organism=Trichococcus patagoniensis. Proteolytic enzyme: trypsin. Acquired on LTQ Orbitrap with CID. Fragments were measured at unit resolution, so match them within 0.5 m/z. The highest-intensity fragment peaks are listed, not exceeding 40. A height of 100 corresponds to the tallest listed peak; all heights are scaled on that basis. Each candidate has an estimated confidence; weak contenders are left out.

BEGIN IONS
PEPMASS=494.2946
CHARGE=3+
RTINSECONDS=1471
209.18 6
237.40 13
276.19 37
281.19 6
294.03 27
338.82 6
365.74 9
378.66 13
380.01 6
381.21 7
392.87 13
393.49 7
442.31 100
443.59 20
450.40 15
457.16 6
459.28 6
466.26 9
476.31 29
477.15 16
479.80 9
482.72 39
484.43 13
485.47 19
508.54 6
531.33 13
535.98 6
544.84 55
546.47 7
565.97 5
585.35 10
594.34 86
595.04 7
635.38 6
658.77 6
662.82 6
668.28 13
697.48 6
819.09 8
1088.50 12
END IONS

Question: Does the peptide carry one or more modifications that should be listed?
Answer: None.

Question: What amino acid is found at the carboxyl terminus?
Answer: Lysine [K].

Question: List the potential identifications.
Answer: GVHVPATGKIQVFK
Confidence: firm

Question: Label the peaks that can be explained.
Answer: b6++ at 281.19, y2 or b3 at 294.03, y12+++ at 442.31, y10++ or b11++ at 544.84, b12-H2O++ or y11-H2O++ at 585.35, y11++ or b12++ at 594.34, b13-H2O++ at 658.77, y12++ at 662.82, b13++ at 668.28, y10 or b11 at 1088.50

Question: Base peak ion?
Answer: For m/z 442.31, the assignment is y12+++: the last 12 residues (HVPATGKIQVFK), charge 3+.

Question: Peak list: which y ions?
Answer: y12.

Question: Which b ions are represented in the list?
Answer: b6 and b13.

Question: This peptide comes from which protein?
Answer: Threonine--tRNA ligase (thrS, A0A2T5IQX5), residues 183 to 196.